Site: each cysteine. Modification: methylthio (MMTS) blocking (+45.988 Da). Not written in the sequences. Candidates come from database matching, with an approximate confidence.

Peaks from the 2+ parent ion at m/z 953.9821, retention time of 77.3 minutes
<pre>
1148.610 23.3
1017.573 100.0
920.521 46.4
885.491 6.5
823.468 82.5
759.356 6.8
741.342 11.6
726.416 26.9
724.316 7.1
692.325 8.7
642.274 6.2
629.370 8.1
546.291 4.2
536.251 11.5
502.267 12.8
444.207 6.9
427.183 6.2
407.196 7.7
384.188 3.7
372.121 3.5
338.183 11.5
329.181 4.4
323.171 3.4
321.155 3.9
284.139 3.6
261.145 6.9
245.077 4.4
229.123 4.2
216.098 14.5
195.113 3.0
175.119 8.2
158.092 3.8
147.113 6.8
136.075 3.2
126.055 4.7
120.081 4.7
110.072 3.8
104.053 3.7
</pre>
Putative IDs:
- TNLDESVMPPPPPQTGVK (confidence 99%)
Chemical formula: C83H135N21O28S | Precursor mass error: -0.5 ppm | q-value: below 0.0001 | Residues whose order the peaks leave open: T1-N2, E5-V7, P13-V17
Annotation: imm. M 104.05; y1 147.11; int PP 195.11; b2 216.10; int DE 245.08; int PPQ 323.17; b3 329.18; int PQTG 384.19; b4-NH3 427.18; b4 444.21; y6 629.37; b6-H2O 642.27; y7 726.42; b7-H2O 741.34; b7 759.36; y8 823.47; y9 920.52; y10 1017.57; y11 1148.61

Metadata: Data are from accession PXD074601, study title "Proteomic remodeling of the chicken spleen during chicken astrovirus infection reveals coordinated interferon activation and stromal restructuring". Biological source: Gallus gallus. The sample: strain: specific-pathogen-free White Leghorn; material: spleen; time: 4 days post-infection. Protein cleavage by trypsin. The instrument in this experiment was Q Exactive.